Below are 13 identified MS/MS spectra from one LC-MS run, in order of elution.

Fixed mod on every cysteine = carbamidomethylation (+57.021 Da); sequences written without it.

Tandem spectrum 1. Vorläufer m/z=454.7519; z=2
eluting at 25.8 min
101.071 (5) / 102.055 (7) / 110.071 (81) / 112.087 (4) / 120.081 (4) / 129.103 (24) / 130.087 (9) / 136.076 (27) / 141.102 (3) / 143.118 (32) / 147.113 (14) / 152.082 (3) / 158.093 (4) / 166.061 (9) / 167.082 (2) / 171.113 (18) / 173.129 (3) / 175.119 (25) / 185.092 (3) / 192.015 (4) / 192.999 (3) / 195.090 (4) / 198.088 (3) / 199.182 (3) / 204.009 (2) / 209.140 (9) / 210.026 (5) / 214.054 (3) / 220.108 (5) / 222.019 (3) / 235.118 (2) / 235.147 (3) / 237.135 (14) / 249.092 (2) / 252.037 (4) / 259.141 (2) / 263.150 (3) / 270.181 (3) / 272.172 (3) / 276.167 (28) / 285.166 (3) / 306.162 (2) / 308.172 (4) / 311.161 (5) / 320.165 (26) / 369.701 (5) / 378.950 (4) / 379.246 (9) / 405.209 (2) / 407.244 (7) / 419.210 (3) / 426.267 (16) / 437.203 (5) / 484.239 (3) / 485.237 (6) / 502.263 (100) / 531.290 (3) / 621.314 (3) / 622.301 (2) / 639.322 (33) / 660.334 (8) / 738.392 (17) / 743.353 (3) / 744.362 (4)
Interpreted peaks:
m/z 502.26: y4+
m/z 110.07: imm. H
m/z 639.32: y5+
m/z 143.12: a2+
m/z 276.17: y2+
m/z 320.17: y5++
m/z 175.12: y1+
m/z 171.11: b2+
m/z 738.39: y6+
m/z 237.14: int(VH)
m/z 209.14: int(VH-CO)
m/z 379.25: a4+
m/z 102.06: imm. E
m/z 407.24: b4+
m/z 485.24: y4-NH3+
m/z 311.16: y5-H2O++
m/z 369.70: y6++
m/z 112.09: imm. R-NH3
m/z 158.09: y1-NH3+
m/z 621.31: y5-H2O+
m/z 270.18: b3+
m/z 622.30: y5-NH3+
m/z 405.21: y3+
m/z 259.14: y2-NH3+
m/z 235.12: int(HP)
Call: GIVHPETR (prob. 99%)
Bonds covered: 6 of 7
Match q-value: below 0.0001

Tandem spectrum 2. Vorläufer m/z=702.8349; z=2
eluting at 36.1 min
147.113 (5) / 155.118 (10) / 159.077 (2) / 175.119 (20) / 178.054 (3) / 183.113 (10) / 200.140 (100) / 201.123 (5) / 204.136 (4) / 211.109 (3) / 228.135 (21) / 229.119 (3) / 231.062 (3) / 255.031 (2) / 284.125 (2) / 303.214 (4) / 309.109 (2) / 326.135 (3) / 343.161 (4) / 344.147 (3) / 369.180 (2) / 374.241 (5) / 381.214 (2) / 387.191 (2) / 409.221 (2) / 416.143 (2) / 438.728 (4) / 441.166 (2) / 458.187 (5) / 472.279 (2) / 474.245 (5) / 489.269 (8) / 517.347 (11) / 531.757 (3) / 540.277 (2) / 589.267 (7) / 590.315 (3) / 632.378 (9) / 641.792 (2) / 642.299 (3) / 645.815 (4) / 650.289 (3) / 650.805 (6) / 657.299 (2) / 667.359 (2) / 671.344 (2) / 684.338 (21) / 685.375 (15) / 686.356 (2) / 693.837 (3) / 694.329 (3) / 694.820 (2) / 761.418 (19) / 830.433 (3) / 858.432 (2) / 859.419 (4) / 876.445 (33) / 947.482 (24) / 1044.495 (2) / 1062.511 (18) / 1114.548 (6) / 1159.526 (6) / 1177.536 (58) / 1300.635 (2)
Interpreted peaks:
m/z 175.12: y1+
m/z 761.42: y6+
m/z 517.35: y4+
m/z 632.38: y5+
m/z 1159.53: y10-NH3+
m/z 201.12: a2+
m/z 303.21: y2+
m/z 694.33: p-NH3++
m/z 229.12: b2+
m/z 344.15: b3+
m/z 211.11: b2-H2O+
m/z 326.14: b3-H2O+
m/z 693.84: p-H2O++
m/z 381.21: y6++
m/z 441.17: b4-H2O+
m/z 858.43: y7-NH3+
m/z 1044.50: y9-NH3+
Call: DIDDANEDTIKR (prob. 99%)
Bonds covered: 7 of 11
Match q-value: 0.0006
Organism: Bombyx mori

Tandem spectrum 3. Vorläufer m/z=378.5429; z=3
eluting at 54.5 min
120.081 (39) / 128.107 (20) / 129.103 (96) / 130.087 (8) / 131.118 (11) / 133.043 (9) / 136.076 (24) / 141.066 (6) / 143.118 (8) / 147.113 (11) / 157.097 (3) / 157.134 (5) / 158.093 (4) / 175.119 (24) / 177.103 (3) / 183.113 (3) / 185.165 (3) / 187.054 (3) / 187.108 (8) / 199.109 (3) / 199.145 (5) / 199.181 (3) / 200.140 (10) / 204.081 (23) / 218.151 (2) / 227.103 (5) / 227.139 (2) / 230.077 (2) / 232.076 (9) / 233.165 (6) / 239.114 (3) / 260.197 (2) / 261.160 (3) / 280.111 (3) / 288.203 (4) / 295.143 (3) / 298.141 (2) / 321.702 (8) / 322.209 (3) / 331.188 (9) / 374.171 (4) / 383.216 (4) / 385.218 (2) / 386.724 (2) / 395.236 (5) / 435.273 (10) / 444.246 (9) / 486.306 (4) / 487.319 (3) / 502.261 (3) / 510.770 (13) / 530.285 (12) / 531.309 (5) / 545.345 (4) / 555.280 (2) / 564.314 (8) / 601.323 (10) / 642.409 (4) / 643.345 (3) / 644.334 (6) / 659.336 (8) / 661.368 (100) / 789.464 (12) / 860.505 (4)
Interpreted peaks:
m/z 661.37: y5+
m/z 120.08: imm. F
m/z 175.12: y1+
m/z 510.77: y8++
m/z 789.46: y6+
m/z 435.27: y3+
m/z 331.19: y5++
m/z 133.04: imm. C(cam)
m/z 564.31: y4+
m/z 395.24: y6++
m/z 374.17: int(PEF)
m/z 158.09: y1-NH3+
m/z 860.51: y7+
m/z 288.20: y2+
m/z 502.26: y8-NH3++
m/z 386.72: y6-NH3++
Call: LCAKPEFLR (prob. 99%)
Bonds covered: 8 of 8
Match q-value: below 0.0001
Organism: Bombyx mori

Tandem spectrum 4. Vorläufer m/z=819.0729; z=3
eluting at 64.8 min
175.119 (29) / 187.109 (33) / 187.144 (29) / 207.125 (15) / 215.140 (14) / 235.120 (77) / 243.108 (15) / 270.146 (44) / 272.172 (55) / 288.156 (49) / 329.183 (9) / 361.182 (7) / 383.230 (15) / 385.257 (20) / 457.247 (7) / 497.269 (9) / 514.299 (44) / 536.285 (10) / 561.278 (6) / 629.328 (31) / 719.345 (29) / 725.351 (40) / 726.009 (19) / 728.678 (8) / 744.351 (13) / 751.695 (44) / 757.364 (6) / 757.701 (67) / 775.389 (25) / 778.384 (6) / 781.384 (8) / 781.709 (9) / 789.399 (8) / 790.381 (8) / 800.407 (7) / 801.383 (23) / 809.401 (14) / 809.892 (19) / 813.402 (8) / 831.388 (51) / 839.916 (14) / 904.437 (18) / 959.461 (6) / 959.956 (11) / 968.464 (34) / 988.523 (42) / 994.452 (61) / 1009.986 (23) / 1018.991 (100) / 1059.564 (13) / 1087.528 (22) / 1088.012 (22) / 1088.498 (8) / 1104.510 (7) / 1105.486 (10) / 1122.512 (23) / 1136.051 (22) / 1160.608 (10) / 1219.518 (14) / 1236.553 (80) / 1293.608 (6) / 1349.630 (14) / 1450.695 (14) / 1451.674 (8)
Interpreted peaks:
m/z 1018.99: y16++
m/z 757.70: y18+++
m/z 725.35: y17+++
m/z 968.46: y15++
m/z 175.12: y1+
m/z 775.39: y12++
m/z 1009.99: y16-H2O++
m/z 1136.05: y18++
m/z 1087.53: y17++
m/z 904.44: y14++
m/z 1450.70: y11+
m/z 839.92: y13++
m/z 959.96: y15-NH3++
m/z 536.29: y4+
m/z 789.40: y6-NH3+
m/z 781.38: y19+++
m/z 813.40: p-NH3+++
m/z 1104.51: y8-NH3+
m/z 959.46: y15-H2O++
m/z 561.28: y8++
Call: LAPHTQEEVISEEWNRPYTR (prob. 99%)
Bonds covered: 12 of 19
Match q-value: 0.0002
Organism: Bombyx mori
Probable co-eluting peptide: EADYTAPIYTPQNR, charge 2, m/z 819.89; its peaks: y6+ 778.38, y8+ 988.52, y9+ 1059.56, y10+ 1160.61

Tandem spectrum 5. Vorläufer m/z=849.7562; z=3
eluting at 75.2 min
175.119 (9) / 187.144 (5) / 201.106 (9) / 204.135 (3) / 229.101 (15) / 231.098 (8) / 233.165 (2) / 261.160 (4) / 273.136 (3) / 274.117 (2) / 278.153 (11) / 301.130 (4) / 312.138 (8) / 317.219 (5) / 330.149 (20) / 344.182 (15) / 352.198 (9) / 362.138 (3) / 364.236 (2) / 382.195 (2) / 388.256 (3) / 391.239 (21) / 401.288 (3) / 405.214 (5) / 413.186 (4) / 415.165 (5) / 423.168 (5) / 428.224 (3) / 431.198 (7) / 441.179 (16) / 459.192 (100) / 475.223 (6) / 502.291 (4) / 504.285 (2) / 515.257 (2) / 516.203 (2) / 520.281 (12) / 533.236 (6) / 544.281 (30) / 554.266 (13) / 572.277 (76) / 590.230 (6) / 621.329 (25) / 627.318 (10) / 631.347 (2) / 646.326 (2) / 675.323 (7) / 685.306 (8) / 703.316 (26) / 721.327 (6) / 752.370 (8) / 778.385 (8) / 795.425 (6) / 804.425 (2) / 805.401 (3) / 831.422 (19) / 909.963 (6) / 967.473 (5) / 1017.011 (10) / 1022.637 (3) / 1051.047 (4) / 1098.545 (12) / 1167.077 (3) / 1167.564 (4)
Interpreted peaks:
m/z 1098.55: y19++
m/z 1017.01: y18++
m/z 175.12: y1+
m/z 352.20: b3+
m/z 778.39: y20+++
m/z 909.96: y16++
m/z 795.43: y13++
m/z 967.47: y17++
m/z 187.14: a2+
m/z 1167.08: y20++
m/z 401.29: y3+
m/z 515.26: b4+
Call: TIHYVDGGDFGNREDKINDLLR (prob. 90%)
Bonds covered: 8 of 21
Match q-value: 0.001
Organism: Bombyx mori

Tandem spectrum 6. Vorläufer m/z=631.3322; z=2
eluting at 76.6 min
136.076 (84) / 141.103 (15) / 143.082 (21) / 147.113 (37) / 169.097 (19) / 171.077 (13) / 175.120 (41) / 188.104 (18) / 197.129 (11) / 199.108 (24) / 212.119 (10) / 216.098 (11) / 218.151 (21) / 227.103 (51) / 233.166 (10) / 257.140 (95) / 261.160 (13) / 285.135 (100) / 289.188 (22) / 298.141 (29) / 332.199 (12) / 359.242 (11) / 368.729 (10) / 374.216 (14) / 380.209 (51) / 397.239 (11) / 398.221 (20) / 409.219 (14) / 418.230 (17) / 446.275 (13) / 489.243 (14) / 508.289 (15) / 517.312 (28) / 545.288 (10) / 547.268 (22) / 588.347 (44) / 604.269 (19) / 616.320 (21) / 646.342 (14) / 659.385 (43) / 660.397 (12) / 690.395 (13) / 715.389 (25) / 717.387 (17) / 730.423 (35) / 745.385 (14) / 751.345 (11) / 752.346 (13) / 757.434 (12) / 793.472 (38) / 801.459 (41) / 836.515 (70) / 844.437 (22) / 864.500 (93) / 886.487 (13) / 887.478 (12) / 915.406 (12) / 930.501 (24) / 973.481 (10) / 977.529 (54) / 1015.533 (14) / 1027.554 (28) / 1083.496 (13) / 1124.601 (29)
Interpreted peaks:
m/z 285.14: b2+
m/z 257.14: a2+
m/z 977.53: y9+
m/z 380.21: b3-H2O+
m/z 147.11: y1+
m/z 1124.60: y10+
m/z 715.39: b6+
m/z 289.19: y3+
m/z 547.27: y5+
m/z 844.44: b7+
m/z 616.32: b5+
m/z 218.15: y2+
m/z 398.22: b3+
m/z 418.23: y4+
m/z 646.34: y6+
m/z 332.20: int(LFA)
m/z 973.48: b8+
m/z 545.29: b4+
Call: HFLFAVEEAAK (prob. 99%)
Bonds covered: 10 of 10
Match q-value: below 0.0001
Organism: Bombyx mori
Probable co-eluting peptide: RPALLAGGGAPEAAAAASLAR, charge 3, m/z 631.02; its peaks: y1+ 175.12, y3+ 359.24, y4+ 446.28, y5+ 517.31, y6+ 588.35, y7+ 659.39, y8+ 730.42, b9+ 793.47, y9+ 801.46, y10+ 930.50, y11+ 1027.55

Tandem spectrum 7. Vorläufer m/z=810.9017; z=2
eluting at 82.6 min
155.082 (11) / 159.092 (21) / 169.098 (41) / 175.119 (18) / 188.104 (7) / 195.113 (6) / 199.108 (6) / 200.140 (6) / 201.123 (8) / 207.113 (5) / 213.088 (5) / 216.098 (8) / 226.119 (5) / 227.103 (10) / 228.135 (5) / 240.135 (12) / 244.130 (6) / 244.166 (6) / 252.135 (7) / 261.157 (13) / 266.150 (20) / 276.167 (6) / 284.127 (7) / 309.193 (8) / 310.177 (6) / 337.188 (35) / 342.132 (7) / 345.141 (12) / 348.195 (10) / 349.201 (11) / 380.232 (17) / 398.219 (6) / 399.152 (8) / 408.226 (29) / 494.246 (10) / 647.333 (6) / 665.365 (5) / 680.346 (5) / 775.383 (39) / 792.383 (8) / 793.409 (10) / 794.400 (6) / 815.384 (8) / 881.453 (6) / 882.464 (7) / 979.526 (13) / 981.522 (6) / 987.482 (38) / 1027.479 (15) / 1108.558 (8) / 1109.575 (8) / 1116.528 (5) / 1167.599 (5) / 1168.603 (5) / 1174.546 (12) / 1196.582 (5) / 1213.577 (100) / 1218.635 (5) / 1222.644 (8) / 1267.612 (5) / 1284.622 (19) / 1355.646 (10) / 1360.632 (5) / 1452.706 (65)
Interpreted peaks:
m/z 1213.58: y11+
m/z 1452.71: y14+
m/z 169.10: b2+
m/z 775.38: y15++
m/z 987.48: y9+
m/z 337.19: b4+
m/z 408.23: b5+
m/z 159.09: imm. W
m/z 266.15: b3+
m/z 1284.62: y12+
m/z 175.12: y1+
m/z 380.23: a5+
m/z 240.14: int(PAA)
m/z 155.08: int(PG)
m/z 227.10: int(PE)
m/z 494.25: y9++
m/z 1355.65: y13+
m/z 309.19: a4+
m/z 216.10: int(GSA)
m/z 284.13: int(EPG)
m/z 199.11: int(PE-CO)
m/z 647.33: y6+
m/z 195.11: int(PP)
m/z 1116.53: y10+
Call: APPAAPEPGWAWGSAR (prob. 99%)
Bonds covered: 9 of 15
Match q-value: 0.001

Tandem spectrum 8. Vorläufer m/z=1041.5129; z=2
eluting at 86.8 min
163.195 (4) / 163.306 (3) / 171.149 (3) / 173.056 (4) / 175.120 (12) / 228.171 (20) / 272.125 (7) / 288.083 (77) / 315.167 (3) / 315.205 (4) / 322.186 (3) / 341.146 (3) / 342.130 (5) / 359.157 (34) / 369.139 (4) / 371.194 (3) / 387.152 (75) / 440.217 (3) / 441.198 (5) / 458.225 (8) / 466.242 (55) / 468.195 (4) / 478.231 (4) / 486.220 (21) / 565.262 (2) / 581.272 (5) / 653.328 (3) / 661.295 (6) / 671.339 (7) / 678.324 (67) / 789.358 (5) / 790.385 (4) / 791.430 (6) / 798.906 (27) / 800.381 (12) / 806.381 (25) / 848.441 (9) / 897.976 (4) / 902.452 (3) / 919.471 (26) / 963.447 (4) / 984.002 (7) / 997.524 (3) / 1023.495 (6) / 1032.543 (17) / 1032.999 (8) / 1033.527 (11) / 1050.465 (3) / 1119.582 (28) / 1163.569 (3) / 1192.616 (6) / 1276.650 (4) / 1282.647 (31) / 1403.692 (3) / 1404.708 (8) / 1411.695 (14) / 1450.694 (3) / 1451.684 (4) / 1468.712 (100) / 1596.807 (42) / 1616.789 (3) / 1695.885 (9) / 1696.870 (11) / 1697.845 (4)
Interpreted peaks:
m/z 1468.71: y13+
m/z 288.08: b3+
m/z 387.15: b4+
m/z 678.32: y6+
m/z 466.24: y4+
m/z 1596.81: y14+
m/z 359.16: a4+
m/z 1282.65: y11+
m/z 1119.58: y10+
m/z 798.91: y14++
m/z 919.47: y8+
m/z 806.38: y7+
m/z 486.22: b5+
m/z 228.17: int(VK)
m/z 1032.54: y9+
m/z 1411.70: y12+
m/z 800.38: b8+
m/z 175.12: y1+
m/z 1695.89: y15+
m/z 848.44: y15++
m/z 1033.00: p-NH3++
m/z 1404.71: b13+
m/z 458.23: a5+
m/z 671.34: b7+
m/z 984.00: y18++
m/z 272.13: int(GDV)
m/z 661.30: y6-NH3+
m/z 789.36: y7-NH3+
m/z 581.27: y5+
m/z 1276.65: b12+
m/z 963.45: b9+
m/z 369.14: b4-H2O+
m/z 1451.68: y13-NH3+
m/z 478.23: int(KGEY)
m/z 897.98: y16++
m/z 173.06: b2+
m/z 1616.79: b15+
m/z 1163.57: b11+
m/z 1450.69: y13-H2O+
m/z 653.33: b7-H2O+
m/z 322.19: y2+
m/z 341.15: int(QPD)
m/z 315.17: int(KGE)
m/z 371.19: int(GDVV)
Call: DGDVVKGEYSLLQPDGSFR (prob. 99%)
Bonds covered: 17 of 18
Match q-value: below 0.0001

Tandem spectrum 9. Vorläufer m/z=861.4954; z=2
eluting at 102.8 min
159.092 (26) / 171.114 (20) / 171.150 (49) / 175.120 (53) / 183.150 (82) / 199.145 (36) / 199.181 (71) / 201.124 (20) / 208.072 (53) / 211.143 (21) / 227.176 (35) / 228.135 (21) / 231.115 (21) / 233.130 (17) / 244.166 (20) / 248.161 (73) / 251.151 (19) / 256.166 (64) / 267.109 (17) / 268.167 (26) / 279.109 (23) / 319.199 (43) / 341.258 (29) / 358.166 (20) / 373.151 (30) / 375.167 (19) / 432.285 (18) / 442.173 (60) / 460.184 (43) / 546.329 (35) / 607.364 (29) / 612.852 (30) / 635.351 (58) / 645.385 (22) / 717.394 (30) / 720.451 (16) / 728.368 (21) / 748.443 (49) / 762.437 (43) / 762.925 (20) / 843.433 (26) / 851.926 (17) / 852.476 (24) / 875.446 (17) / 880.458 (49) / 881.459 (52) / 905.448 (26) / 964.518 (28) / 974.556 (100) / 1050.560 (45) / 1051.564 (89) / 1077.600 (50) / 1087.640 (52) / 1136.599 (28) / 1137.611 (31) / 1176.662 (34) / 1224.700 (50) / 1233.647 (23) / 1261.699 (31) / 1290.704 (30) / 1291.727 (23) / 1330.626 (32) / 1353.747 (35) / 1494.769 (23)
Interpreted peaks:
m/z 974.56: y9+
m/z 248.16: y2+
m/z 256.17: b3+
m/z 635.35: b6+
m/z 1087.64: y10+
m/z 1224.70: y11+
m/z 1077.60: b10+
m/z 171.15: a2+
m/z 748.44: b7+
m/z 762.44: y14++
m/z 319.20: y3+
m/z 199.15: b2+
m/z 1353.75: y12+
m/z 546.33: y5+
m/z 1176.66: b11+
m/z 612.85: y11++
m/z 1290.70: b12+
m/z 964.52: b9+
m/z 852.48: p-H2O++
m/z 645.39: y6+
m/z 228.14: int(NL)
m/z 171.11: int(GI)
m/z 201.12: int(IS)
m/z 251.15: int(HI)
m/z 432.29: y4+
m/z 267.11: int(EH)
Call: VVGIEHISELVNLATK (prob. 99%)
Bonds covered: 12 of 15
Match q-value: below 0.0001
Organism: Bombyx mori

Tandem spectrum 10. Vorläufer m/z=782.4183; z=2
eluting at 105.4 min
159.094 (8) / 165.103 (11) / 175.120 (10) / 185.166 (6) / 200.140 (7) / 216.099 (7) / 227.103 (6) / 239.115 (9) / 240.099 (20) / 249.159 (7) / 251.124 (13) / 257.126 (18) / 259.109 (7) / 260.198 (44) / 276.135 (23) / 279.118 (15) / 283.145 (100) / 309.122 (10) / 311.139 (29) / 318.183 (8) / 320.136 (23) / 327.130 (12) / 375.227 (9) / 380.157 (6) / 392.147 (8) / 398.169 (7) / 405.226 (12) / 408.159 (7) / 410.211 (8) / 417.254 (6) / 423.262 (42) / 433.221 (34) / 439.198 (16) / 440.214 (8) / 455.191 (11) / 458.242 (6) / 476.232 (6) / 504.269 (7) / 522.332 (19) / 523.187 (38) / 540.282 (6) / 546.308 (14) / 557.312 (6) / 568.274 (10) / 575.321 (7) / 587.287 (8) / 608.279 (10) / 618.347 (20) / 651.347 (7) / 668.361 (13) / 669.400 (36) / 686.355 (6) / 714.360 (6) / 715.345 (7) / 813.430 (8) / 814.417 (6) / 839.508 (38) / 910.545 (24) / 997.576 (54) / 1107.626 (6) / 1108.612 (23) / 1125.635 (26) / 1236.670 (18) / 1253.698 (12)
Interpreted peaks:
m/z 283.15: a2+
m/z 997.58: y9+
m/z 260.20: y2+
m/z 423.26: y3+
m/z 839.51: y7+
m/z 669.40: y5+
m/z 311.14: b2+
m/z 1125.64: y10+
m/z 910.55: y8+
m/z 276.14: int(FQ)
m/z 1108.61: y10-NH3+
m/z 618.35: y11-H2O++
m/z 522.33: y4+
m/z 1236.67: y11-NH3+
m/z 257.13: int(QQ)
m/z 439.20: b3+
m/z 1253.70: y11+
m/z 318.18: int(GIF)
m/z 410.21: int(FVY)
m/z 216.10: int(QS)
m/z 417.25: int(GIFV)
m/z 1107.63: y10-H2O+
Call: YFQQSAGIFVYLK (prob. 99%)
Bonds covered: 9 of 12
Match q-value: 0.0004
Organism: Bombyx mori

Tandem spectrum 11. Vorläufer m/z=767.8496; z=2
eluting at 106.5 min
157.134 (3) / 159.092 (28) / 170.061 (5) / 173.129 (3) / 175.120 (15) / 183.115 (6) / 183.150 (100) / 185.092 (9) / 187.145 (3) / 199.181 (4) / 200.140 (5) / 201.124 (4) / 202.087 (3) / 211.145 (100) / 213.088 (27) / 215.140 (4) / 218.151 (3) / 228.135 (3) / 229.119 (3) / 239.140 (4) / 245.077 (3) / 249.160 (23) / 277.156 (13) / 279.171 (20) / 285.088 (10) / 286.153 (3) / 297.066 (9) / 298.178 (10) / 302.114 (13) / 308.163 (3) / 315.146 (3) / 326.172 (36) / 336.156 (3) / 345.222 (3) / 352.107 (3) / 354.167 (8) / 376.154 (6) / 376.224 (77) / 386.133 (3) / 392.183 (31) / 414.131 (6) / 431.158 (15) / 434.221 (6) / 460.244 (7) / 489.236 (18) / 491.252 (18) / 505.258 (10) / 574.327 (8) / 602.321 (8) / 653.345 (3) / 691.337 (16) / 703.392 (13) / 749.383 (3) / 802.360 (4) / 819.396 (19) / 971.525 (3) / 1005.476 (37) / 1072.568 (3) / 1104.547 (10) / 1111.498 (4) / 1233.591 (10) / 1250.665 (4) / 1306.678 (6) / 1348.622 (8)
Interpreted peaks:
m/z 1005.48: y7+
m/z 159.09: imm. W
m/z 819.40: y6+
m/z 691.34: y5+
m/z 175.12: y1+
m/z 431.16: b3+
m/z 302.11: b2+
m/z 1233.59: y9+
m/z 1104.55: y8+
m/z 505.26: y4+
m/z 1348.62: y10+
m/z 434.22: y3+
m/z 286.15: y2-NH3+
Call: WDEVWQWAMQR (prob. 99%)
Bonds covered: 9 of 10
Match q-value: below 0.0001

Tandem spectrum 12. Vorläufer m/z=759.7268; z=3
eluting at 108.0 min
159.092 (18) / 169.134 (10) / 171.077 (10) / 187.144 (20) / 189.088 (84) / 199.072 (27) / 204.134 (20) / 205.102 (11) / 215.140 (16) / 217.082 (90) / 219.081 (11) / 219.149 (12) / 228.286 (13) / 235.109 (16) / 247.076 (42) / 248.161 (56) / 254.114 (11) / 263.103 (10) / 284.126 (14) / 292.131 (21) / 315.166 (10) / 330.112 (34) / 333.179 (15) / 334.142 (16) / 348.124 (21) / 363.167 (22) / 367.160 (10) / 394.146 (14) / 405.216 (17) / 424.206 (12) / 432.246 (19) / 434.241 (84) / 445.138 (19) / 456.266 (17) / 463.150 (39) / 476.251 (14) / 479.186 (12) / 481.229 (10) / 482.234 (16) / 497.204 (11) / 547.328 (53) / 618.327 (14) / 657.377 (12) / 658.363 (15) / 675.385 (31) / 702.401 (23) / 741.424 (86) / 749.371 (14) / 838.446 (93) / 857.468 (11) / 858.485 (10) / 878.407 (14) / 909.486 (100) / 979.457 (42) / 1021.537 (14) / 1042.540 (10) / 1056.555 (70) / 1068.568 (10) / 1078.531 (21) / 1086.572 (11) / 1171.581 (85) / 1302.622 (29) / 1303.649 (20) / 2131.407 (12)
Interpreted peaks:
m/z 1056.56: y19-H2O++
m/z 979.46: y8+
m/z 702.40: b6+
m/z 1078.53: y9+
m/z 204.13: y2+
m/z 432.25: y4+
m/z 159.09: imm. W
m/z 333.18: y3+
m/z 878.41: y7+
m/z 749.37: y6+
m/z 618.33: y5+
m/z 219.15: a2+
m/z 1086.57: b10+
m/z 1068.57: b10-H2O+
m/z 481.23: y8-H2O++
m/z 315.17: y3-H2O+
Call: FVKPVMPGETLVTEMWVEGK (prob. 99%)
Bonds covered: 10 of 19
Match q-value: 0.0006
Organism: Bombyx mori
Probable co-eluting peptide: NTMDFAYQLWTK, charge 2, m/z 759.36; its peaks: y2+ 248.16, y3+ 434.24, y4+ 547.33, y5+ 675.39, y6+ 838.45, y7+ 909.49, y9+ 1171.58, y10+ 1302.62

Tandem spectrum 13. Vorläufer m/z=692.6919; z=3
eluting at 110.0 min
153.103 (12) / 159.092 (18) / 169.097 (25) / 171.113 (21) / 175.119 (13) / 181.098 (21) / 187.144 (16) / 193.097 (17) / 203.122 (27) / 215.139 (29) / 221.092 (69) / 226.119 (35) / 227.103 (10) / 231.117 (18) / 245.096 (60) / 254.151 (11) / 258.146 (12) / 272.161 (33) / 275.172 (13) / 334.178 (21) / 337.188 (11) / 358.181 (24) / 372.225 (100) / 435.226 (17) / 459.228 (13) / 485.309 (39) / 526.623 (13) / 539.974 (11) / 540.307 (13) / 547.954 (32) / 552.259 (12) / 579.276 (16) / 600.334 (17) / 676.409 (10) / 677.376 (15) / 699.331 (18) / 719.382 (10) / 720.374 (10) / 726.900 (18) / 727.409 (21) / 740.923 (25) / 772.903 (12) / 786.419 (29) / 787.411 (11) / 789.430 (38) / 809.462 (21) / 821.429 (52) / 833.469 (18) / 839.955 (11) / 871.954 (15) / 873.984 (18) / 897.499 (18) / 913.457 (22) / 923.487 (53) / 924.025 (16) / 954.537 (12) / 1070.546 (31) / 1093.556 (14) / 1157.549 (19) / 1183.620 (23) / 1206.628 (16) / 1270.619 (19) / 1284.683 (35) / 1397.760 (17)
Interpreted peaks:
m/z 372.23: y3+
m/z 221.09: b2+
m/z 245.10: int(PM(+15.99))
m/z 923.49: y7+
m/z 821.43: y13++
m/z 485.31: y4+
m/z 789.43: y13-CH4SO++
m/z 226.12: int(PQ)
m/z 1284.68: y10+
m/z 272.16: int(GIT)
m/z 1070.55: y8+
m/z 215.14: int(IT)
m/z 786.42: y6+
m/z 358.18: int(PM(+15.99)I)
m/z 1183.62: y9+
m/z 334.18: b3+
m/z 171.11: int(GI)
m/z 159.09: imm. W
m/z 600.33: y5+
m/z 193.10: a2+
m/z 435.23: b4+
m/z 1397.76: y11+
m/z 187.14: int(IT-CO)
m/z 871.95: y14++
m/z 459.23: int(ITPM(+15.99))
m/z 275.17: y2+
m/z 258.15: y2-NH3+
m/z 772.90: y12++
m/z 552.26: int(HWDL)
m/z 254.15: int(GIT-H2O)
m/z 839.96: y14-CH4SO++
m/z 719.38: int(PM(+15.99)ITLF)
Call: YGITPM(+15.99)ITLFHWDLPQK (prob. 99%)
Bonds covered: 14 of 16
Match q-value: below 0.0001
Organism: Bombyx mori

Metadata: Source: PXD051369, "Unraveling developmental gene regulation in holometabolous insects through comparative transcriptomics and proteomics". The sample material stems from Bombyx mori. Sample conditions: material: whole animal; time: pupa, day 3 post-pupation; stage: pupa. Protein digestion was performed with trypsin. Setup: Orbitrap Exploris 480, HCD.